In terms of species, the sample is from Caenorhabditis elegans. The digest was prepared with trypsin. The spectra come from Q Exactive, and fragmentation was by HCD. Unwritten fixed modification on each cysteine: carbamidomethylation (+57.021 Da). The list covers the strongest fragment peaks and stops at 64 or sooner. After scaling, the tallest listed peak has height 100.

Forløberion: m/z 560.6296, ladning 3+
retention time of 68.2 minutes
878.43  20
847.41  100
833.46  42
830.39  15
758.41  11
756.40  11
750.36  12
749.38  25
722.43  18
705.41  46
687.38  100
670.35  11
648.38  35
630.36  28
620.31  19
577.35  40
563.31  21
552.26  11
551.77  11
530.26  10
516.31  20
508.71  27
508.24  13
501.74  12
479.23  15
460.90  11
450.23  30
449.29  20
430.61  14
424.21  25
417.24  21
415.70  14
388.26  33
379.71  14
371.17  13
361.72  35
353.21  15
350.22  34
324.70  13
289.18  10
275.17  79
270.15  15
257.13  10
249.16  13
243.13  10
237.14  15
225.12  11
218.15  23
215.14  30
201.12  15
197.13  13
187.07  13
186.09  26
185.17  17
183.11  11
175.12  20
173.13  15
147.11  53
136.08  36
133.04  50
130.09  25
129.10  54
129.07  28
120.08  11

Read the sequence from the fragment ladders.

Precursor: m/z 560.6296; charge: 3+; neutral mass: 1678.867 Da.

We read the y series from the C-terminus, starting from water plus a proton (19.018):
y1 147.11: +128.09 = K
y2 218.15: +71.04 = A
y3 275.17: +57.02 = G
y4 388.26: +113.09 = L/I
y5 516.31: +128.05 = Q
y6 630.36: +114.05 = N
y7 687.38: +57.02 = G
y8 847.41: +160.03 = C(+57.02)
Between the last y ion and the whole peptide (MH+): 832.46 = a stretch of undetermined residues

b-ion ladder, read starting at the N-terminus, from a single proton (1.007):
b? 350.22: +349.21 = a stretch of undetermined residues
b? 449.29: +99.07 = V
b? 577.35: +128.06 = Q
b? 648.38: +71.03 = A
b? 705.41: +57.03 = G
b? 833.46: +128.05 = Q

These singly charged ions give only part of the sequence: [349.21]VQAGQCGNQLGAK. I and L are not distinguished.

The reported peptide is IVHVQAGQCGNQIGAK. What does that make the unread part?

IVH weighs 349.211, for the gap of 349.21.
Total: 1678.857 Da calculated, 1678.867 Da from the precursor.

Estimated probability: 99%
Explained peaks:
147.11: y1
218.15: y2
275.17: y3
388.26: y4
516.31: y5
630.36: y6
687.38: y7
847.41: y8
424.21: y8 2+
552.26: y11 2+
350.22: b3
449.29: b4
577.35: b5
289.18: b5 2+
648.38: b6
324.70: b6 2+
705.41: b7
353.21: b7 2+
833.46: b8
417.24: b8 2+
129.10: y1-H2O
130.09: y1-NH3
201.12: y2-NH3
670.35: y7-NH3
830.39: y8-NH3
415.70: y8-NH3 2+
508.24: y10-NH3 2+
185.17: a2
129.07: internal AG
186.09: internal GQ
237.14: internal VH
257.13: internal QAG
133.04: imm. C(cam)